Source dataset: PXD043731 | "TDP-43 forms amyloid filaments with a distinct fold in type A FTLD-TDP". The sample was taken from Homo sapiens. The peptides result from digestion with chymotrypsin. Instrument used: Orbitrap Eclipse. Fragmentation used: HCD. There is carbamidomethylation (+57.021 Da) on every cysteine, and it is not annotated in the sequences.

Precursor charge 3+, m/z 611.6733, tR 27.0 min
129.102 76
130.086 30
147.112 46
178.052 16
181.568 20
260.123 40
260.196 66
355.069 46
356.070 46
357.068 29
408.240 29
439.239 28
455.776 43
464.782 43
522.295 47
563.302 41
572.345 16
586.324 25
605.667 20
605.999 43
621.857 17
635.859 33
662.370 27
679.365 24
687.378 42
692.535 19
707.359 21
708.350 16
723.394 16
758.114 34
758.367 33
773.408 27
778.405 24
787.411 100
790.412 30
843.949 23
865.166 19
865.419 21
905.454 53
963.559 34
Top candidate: ISRSKDKLDQVSSEIK, high
Modifications: none
Precursor mass error: -1.2 ppm
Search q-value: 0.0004
Source protein: Very-long-chain 3-oxoacyl-CoA reductase (HSD17B12, Q53GQ0)
Residues: 80-95
Observed mass: 1831.998 Da
Cleavage: one end was not made by the enzyme
Stretches of unproven order: I1-K5, S12-E14
Peak annotations:
mz,ion
129.102,y1-H2O
130.086,y1-NH3
147.112,y1
260.196,y2
408.240,b7++
455.776,b8-H2O++
464.782,b8++
522.295,b9++
563.302,y5
572.345,b5
586.324,b10++
605.667,prec-H2O+++
605.999,prec-NH3+++
635.859,b11++
662.370,y6
687.378,b6
773.408,y7-NH3
778.405,b14-H2O++
787.411,b14++
843.949,b15++
905.454,y8